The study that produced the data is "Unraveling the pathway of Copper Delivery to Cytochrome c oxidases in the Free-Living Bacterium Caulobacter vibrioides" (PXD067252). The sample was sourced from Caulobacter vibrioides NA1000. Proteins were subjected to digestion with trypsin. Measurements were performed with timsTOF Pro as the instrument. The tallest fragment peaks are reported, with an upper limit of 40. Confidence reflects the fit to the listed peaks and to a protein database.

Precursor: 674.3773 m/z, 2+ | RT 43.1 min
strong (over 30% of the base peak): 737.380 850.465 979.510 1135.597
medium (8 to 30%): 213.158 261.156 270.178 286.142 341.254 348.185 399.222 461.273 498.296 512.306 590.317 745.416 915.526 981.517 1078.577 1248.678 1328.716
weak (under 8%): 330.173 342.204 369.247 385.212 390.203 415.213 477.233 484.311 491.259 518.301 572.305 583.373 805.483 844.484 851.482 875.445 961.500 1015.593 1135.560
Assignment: VIGVELFELSGGK [0.99]
Molecular formula: C62H102N14O19 | Monoisotopic mass: 1346.7446 Da | Mass error: -3.4 ppm | Backbone bonds with an ion: 10 of 12 | Measured neutral mass: 1346.740 Da
Peak identities:
  213.158 b2
  261.156 y3
  270.178 b3
  330.173 y4-H2O
  341.254 a4
  342.204 internal VEL
  348.185 y4
  369.247 b4
  390.203 internal ELF
  399.222 internal IGVE
  461.273 y5
  477.233 internal FELS
  498.296 b5
  572.305 y6-H2O
  590.317 y6
  737.380 y7
  850.465 y8
  961.500 y9-H2O
  979.510 y9
  1078.577 y10
  1135.597 y11
  1248.678 y12